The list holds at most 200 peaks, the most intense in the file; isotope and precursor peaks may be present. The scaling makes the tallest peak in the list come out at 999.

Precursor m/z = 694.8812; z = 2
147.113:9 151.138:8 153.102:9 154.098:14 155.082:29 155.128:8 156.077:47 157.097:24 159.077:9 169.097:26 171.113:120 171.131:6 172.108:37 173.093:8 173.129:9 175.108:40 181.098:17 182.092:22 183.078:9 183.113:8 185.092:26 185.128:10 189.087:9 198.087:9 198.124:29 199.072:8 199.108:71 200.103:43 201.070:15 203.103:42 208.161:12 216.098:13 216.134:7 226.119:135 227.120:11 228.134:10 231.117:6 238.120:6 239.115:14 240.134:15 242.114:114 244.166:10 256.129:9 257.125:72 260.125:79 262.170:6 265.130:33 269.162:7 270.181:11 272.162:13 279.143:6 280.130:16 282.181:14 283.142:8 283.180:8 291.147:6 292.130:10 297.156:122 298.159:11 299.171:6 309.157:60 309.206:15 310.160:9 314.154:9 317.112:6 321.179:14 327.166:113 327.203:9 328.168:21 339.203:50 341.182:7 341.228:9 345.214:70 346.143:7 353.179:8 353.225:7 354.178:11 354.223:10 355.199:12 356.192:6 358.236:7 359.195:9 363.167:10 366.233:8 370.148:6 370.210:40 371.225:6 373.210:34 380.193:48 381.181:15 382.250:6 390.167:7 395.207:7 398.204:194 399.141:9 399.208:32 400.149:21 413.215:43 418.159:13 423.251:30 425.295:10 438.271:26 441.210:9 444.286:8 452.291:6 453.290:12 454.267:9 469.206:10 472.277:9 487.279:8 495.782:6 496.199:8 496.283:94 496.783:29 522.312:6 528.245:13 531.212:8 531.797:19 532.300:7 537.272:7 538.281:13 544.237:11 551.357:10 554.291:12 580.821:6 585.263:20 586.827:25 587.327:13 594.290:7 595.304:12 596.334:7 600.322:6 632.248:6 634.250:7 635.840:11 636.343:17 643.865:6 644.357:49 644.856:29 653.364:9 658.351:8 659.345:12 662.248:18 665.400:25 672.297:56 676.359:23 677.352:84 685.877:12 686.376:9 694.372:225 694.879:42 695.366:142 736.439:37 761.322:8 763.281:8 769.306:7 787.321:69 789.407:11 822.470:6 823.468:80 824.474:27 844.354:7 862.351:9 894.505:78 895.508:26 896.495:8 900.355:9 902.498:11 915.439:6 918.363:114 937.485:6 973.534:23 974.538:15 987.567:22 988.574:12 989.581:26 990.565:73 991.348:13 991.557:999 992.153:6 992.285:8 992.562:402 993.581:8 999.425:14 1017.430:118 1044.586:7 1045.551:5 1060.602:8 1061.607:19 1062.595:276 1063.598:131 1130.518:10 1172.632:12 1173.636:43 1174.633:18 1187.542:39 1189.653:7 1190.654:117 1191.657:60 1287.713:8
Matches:
  TPQAPASANLVGPR(+10) (firm, 99%)
Precursor error: +2.2 ppm | Bonds covered: 13 of 13 | Residues whose order the peaks leave open: none
Peaks accounted for:
- y10, 991.557
- y10 iso1, 992.562
- y11, 1062.595
- b4, 398.204
- PQ internal, 226.119
- y11 iso1, 1063.598
- PQA internal, 297.156
- a2, 171.113
- y12, 1190.654
- b3, 327.166
- y10++, 496.283
- y8, 823.468
- y9, 894.505
- b2, 199.108
- b3-H2O, 309.157
- y12 iso1, 1191.657
- y3, 339.203
- y13++, 644.357
- b4-H2O, 380.193
- y12-NH3, 1173.636
- QA internal, 200.103
- p++, 694.879
- a4, 370.210
- QA-CO internal, 172.108
- y7, 736.439
- b4 iso1, 399.208
- PQ-CO internal, 198.124
- y10++ iso1, 496.783
- y13++ iso1, 644.856
- GP internal, 155.082
- y8 iso1, 824.474
- y9 iso1, 895.508
- AP internal, 169.097
- y4, 438.271
- y6, 665.400
- y12-H2O++, 586.827
- VG internal, 157.097
- b3 iso1, 328.168
- y11++, 531.797
- y12-NH3 iso1, 1174.633
- b2-H2O, 181.098
- y13-NH3++ iso1, 636.343
- b4-NH3, 381.181
- APA internal, 240.134
- y2, 282.181
- y12-H2O++ iso1, 587.327
- PASANL internal, 554.291
- p-H2O++, 685.877
- LVG internal, 270.181
- PQA internal iso1, 298.159
- PQ internal iso1, 227.120
- y13-NH3++, 635.840
- y5, 551.357
- NL internal, 228.134
- y1, 185.128
- PAS internal, 256.129
- NLV internal, 327.203
- b3-H2O iso1, 310.160
- p-H2O++ iso1, 686.376
- AS internal, 159.077
- PASAN internal, 441.210
- y13, 1287.713
- y10-H2O++, 487.279
- y11++ iso1, 532.300
- y11-H2O, 1044.586
- PAS-H2O internal, 238.120
- a3, 299.171

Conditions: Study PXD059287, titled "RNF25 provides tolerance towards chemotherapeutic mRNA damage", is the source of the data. This sample is of Homo sapiens origin. Experimental condition: strain: HAP1; material: cells; dose: 5 µM; time: 4 hours; extract: diGly (ubiquitin remnant) peptide enrichment. The digesting enzyme was trypsin. Run on Q Exactive Plus, fragmented with HCD.